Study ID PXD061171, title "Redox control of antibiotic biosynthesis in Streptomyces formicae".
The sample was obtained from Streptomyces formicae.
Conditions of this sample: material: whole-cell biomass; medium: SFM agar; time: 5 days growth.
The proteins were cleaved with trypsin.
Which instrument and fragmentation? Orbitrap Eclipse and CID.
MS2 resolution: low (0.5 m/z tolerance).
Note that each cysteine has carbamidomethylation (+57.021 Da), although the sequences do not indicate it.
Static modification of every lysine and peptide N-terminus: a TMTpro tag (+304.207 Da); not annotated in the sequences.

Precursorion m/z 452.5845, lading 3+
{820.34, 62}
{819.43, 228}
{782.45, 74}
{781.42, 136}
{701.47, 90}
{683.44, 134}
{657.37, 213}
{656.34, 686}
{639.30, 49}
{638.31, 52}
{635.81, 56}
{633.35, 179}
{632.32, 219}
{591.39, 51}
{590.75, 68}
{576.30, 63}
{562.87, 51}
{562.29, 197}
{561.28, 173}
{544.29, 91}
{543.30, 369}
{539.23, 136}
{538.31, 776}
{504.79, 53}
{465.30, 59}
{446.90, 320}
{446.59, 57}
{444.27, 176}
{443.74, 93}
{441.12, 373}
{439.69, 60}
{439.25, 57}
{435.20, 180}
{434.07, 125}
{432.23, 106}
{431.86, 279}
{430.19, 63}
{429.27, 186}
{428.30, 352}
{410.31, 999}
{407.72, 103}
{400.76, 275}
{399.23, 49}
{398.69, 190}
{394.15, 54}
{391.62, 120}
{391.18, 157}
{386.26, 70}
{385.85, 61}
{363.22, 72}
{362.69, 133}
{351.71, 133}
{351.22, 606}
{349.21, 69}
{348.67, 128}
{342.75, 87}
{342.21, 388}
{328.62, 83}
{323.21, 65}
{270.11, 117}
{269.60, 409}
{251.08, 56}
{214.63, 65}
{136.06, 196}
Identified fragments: 428.30 [y4+], 214.63 [y4++], 632.32 [y6+], 398.69 [y7++], 561.28 [b3+], 781.42 [b5+], 391.18 [b5++], 591.39 [b9++], 410.31 [y4-H2O+], 543.30 [b3-H2O+], 446.90 [precursor-H2O+++], 136.06 [Imm-Y], 544.29 [b3-H2O+ 13C], 782.45 [b5+ 13C]
Plausible peptides:
1) AQGYGFPGVR - 0.99
Modified residues: only the fixed ones
Chemical formula: C56[13C]7H95N15[15N]2O16
Mass error: -0.1 ppm
Share of listed intensity explained: 30%
Backbone bonds with an ion: 5 of 9
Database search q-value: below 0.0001
Source protein: Pyruvate dehydrogenase E1 component alpha subunit (KY5_4133, A0A291QBR9)
Stretches of unproven order: A1-G3, P7-V9